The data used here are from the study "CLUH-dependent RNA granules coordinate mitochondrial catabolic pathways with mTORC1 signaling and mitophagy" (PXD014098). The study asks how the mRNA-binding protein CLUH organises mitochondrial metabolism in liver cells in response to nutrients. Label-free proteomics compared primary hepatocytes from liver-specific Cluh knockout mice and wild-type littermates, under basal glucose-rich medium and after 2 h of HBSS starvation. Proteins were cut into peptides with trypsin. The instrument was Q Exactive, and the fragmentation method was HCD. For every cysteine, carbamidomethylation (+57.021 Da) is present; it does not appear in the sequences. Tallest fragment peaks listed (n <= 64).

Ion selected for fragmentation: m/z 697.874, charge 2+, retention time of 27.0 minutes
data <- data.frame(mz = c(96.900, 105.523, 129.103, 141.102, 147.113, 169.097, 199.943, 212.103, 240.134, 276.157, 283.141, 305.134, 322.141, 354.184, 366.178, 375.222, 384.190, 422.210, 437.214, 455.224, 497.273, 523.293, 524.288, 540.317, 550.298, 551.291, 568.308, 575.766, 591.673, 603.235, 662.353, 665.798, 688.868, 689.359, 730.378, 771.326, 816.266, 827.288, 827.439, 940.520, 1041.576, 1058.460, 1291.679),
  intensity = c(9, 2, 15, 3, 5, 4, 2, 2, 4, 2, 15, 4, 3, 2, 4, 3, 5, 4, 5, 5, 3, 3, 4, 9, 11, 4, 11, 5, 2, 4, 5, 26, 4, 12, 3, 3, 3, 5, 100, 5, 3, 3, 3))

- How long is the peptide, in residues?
  A total of 13 residues.

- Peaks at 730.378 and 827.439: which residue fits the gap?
  The spacing comes out at 97.061. That corresponds to proline (P), residue mass 97.053.

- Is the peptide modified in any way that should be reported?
  No modifications to list.

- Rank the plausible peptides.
  APANTIPPERNSK - very high

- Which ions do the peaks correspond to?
  827.439 -> y7, 129.103 -> y1-H2O, 283.141 -> internal PAN, 689.359 -> parent-NH3^2, 568.308 -> b6, 550.298 -> b6-H2O, 540.317 -> a6, 147.113 -> y1, 940.520 -> y8, 455.224 -> b5, 662.353 -> y12^2, 437.214 -> b5-H2O, 384.190 -> internal PANT, 169.097 -> b2, 688.868 -> parent-H2O^2, 240.134 -> b3, 524.288 -> b10^2, 1041.576 -> y9, 730.378 -> y6, 141.102 -> a2, 497.273 -> internal PANTI

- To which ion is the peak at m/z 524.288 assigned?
  The signal at m/z 524.288 corresponds to b10^2, namely the first 10 residues (APANTIPPER), charge 2+.

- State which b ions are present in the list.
  b2, b3, b5, b6 and b10.

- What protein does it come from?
  Mitochondrial antiviral-signaling protein (Mavs, Q8VCF0), residues 347 to 359.

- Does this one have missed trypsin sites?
  The enzyme failed to cut after R10, giving a count of 1.